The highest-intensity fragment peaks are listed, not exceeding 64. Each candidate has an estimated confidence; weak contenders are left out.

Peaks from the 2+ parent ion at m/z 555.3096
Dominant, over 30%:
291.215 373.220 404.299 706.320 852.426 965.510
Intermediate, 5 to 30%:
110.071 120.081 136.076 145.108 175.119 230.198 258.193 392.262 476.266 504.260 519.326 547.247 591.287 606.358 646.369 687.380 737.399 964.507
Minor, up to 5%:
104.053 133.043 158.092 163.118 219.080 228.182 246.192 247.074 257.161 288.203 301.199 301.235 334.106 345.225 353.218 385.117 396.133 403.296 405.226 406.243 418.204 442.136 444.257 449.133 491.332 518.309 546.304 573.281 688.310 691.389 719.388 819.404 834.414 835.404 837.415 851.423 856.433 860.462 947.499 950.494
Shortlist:
#1 (+144.10)-LDMSDLK(+144.10) | near certain
Modified residues: an iTRAQ 4-plex tag on the N-terminus and an iTRAQ 4-plex tag on K7 | Elemental formula: C42[13C]6H84N10[15N]2O15S | Theoretical neutral mass: 1108.6042 Da | Mass error: +0.4 ppm | Share of listed intensity explained: 69% | Bonds covered: 6 of 6 | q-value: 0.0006 | Measured neutral mass: 1108.605 Da
Peak annotations: 104.05 is imm. M | 145.11 is cleaved tag | 219.08 is internal MS | 230.20 is a1 | 247.07 is internal DM | 258.19 is b1 | 291.22 is y1 | 334.11 is internal DMS | 345.23 is a2 | 373.22 is b2 | 404.30 is y2 | 418.20 is y6-NH3++ | 449.13 is internal DMSD | 476.27 is a3 | 504.26 is b3 | 519.33 is y3 | 546.30 is precursor-H2O++ | 573.28 is b4-H2O | 591.29 is b4 | 606.36 is y4 | 688.31 is b5-H2O | 706.32 is b5 | 719.39 is y5-H2O | 737.40 is y5 | 819.40 is b6 | 834.41 is y6-H2O | 835.40 is y6-NH3 | 852.43 is y6

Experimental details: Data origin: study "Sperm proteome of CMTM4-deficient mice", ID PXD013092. Derived from Mus musculus. Experimental condition: material: sperm; itraq mix: Cmtm4 knockout and wild type. Proteins were subjected to digestion with trypsin. The spectra were recorded on Q Exactive.